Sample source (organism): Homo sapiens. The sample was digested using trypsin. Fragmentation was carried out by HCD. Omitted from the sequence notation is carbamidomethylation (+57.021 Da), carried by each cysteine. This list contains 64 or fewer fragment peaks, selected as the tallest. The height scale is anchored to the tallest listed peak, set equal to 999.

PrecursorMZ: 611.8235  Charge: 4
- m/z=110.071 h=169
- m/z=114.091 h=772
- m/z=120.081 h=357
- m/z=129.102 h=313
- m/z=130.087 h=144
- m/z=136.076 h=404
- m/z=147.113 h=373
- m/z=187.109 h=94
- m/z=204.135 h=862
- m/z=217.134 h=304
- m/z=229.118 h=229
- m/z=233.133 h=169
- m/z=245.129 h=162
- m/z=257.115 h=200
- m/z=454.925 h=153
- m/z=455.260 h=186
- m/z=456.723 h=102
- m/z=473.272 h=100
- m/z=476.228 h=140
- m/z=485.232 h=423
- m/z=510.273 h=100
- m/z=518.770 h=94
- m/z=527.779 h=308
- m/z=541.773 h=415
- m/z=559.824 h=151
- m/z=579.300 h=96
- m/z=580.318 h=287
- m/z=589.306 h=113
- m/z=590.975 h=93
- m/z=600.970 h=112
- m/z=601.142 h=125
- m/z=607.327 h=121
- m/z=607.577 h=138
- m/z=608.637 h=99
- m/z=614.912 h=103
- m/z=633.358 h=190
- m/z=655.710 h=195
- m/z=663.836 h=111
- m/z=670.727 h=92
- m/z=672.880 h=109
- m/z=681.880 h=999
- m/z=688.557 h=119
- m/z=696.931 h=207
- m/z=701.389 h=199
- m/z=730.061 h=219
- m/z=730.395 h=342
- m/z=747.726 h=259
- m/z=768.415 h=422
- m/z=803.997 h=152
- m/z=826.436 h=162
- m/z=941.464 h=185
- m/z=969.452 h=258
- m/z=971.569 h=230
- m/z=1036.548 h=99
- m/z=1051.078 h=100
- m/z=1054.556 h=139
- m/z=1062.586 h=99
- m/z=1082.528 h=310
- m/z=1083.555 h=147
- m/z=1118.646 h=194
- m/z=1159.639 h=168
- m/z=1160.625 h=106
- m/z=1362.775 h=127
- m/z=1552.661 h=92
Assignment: [Acetyl]-VDSHFRQGIPFFGQVRLVDGK
Confidence in the match: 0.99
Modifications: acetylation on the N-terminus; Chemical formula: C112H170N32O30; Calculated mass: 2443.2761 Da; Matched intensity: 71%; Protein match: Alpha-2-macroglobulin (A2M, P01023); Location: 355-375; Taxon: Homo sapiens
Peak identities: immonium H at 110.07 | a1 at 114.09 | immonium F at 120.08 | y1-H2O at 129.10 | y1-NH3 at 130.09 | y1 at 147.11 | y2-NH3 at 187.11 | y2 at 204.14 | internal PF-CO at 217.13 | a2 at 229.12 | internal PF at 245.13 | b2 at 257.12 | y12+++ at 454.93 | y12+++ iso1 at 455.26 | b7++ at 456.72 | b8-H2O++ at 476.23 | b8++ at 485.23 | b9++ at 541.77 | y10++ at 559.82 | precursor-H2O++++ at 607.33 | precursor-NH3++++ at 607.58 | y11++ at 633.36 | b11++ at 663.84 | y12-H2O++ at 672.88 | y12++ at 681.88 | y19+++ at 730.06 | y19+++ iso1 at 730.40 | b19+++ at 747.73 | y20+++ at 768.42 | a8 at 941.46 | b8 at 969.45 | y9 at 971.57 | y18++ at 1051.08 | b18-H2O++ at 1054.56 | b9 at 1082.53 | y10 at 1118.65 | y12 at 1362.78